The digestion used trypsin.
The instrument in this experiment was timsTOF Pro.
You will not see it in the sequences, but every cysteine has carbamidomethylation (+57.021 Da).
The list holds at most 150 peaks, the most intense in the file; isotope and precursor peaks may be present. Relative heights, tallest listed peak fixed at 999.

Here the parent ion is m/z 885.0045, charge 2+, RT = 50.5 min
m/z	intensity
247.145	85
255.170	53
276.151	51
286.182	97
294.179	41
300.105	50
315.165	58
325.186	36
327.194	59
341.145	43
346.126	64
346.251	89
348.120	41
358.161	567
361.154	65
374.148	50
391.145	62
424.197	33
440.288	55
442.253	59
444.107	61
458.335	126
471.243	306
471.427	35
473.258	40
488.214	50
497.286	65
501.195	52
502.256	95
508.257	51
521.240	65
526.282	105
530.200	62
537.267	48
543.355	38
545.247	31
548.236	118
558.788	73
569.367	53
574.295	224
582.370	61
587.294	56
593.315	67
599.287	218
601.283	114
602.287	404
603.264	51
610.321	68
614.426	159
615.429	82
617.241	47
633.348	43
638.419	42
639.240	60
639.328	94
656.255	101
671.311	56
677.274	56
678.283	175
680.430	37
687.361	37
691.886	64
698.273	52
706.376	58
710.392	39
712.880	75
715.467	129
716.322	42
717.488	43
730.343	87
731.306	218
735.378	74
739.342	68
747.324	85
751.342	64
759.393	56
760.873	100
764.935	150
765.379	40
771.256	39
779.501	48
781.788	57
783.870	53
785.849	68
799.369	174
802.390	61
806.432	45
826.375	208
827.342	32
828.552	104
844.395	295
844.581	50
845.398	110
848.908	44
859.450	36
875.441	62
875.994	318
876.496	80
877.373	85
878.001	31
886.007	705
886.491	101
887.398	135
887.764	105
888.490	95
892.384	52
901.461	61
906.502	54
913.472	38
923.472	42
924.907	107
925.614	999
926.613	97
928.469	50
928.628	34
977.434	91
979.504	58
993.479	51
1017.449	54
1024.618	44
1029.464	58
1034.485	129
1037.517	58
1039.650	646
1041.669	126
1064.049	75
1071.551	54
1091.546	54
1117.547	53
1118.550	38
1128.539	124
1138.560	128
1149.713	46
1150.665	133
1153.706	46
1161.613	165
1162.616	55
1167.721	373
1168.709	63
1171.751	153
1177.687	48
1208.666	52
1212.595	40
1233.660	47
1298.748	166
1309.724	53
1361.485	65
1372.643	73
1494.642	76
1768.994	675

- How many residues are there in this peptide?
  It contains 16 residues.

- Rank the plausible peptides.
  IEDLMQNPITGVIVVK 99%

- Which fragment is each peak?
  325.186 [NPI internal], 358.161 [b3], 374.148 [MQN internal], 458.335 [y4], 471.243 [b4], 488.214 [DLMQ internal], 574.295 [a5], 602.287 [b5], 614.426 [y6], 615.429 [y6 13C], 715.467 [y7], 730.343 [b6], 826.375 [b7-H2O], 828.552 [y8], 844.395 [b7], 845.398 [b7 13C], 875.994 [parent-H2O++], 876.496 [parent-H2O++ 13C], 925.614 [y9], 926.613 [y9 13C], 1037.517 [b9-NH3], 1039.650 [y10], 1138.560 [b10-NH3], 1149.713 [y11-H2O], 1150.665 [y11-NH3], 1167.721 [y11], 1212.595 [b11], 1298.748 [y12], 1768.994 [parent]

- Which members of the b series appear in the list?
  b3, b4, b5, b6, b7 and b11.

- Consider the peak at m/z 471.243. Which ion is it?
  Identity of m/z 471.243: b4 - the first 4 residues (IEDL), charge 1+.

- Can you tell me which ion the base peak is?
  The ion observed at m/z 925.614 is y9. It represents the last 9 residues (PITGVIVVK), charge 1+.

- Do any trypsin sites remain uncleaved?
  It has none.